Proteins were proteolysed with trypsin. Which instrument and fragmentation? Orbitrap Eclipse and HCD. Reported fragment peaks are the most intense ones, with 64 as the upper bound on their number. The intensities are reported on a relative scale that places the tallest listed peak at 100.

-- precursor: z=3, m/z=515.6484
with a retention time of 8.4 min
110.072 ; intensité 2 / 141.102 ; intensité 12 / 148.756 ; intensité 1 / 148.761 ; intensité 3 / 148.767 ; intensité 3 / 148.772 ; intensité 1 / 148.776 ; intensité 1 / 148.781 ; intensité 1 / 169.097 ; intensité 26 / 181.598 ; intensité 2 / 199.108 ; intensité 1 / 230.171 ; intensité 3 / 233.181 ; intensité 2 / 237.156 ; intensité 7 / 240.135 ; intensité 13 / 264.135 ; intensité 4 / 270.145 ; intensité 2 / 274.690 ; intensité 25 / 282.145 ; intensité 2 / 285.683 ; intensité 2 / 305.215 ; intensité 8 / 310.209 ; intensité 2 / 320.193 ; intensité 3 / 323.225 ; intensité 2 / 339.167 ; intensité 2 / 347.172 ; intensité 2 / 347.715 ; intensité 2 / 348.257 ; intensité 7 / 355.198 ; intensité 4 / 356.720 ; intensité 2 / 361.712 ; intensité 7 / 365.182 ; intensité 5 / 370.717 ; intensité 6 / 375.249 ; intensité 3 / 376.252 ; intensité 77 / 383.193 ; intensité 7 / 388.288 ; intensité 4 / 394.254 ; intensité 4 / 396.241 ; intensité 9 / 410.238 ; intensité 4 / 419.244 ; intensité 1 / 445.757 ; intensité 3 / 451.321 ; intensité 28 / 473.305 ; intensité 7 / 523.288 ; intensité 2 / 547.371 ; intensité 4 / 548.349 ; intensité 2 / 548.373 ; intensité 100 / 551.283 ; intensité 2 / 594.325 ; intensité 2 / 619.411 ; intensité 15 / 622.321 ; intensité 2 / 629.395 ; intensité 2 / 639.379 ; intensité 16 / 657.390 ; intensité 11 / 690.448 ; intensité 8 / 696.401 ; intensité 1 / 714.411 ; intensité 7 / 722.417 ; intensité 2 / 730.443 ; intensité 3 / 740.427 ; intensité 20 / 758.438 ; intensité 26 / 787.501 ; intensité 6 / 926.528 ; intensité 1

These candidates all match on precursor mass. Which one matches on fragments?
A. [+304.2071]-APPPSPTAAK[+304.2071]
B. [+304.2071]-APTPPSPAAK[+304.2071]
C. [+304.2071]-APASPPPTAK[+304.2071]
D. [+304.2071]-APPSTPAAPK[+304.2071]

Answer: D

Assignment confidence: 99%
What each peak is: internal PA-CO at 141.102; internal PA at 169.097; internal TP at 199.108; internal PAA at 240.135; internal PPS-H2O at 264.135; internal TPA at 270.145; y2^2+ at 274.690; internal PPS at 282.145; tag ion at 305.215; y3^2+ at 310.209; a1 at 348.257; b1 at 376.252; internal PPST at 383.193; y5^2+ at 394.254; y1 at 451.321; b2 at 473.305; y2 at 548.373; internal PPSTPA at 551.283; y3 at 619.411; a4 at 629.395; b4-H2O at 639.379; b4 at 657.390; y4 at 690.448; a5 at 730.443; b5-H2O at 740.427; b5 at 758.438; y5 at 787.501; b7 at 926.528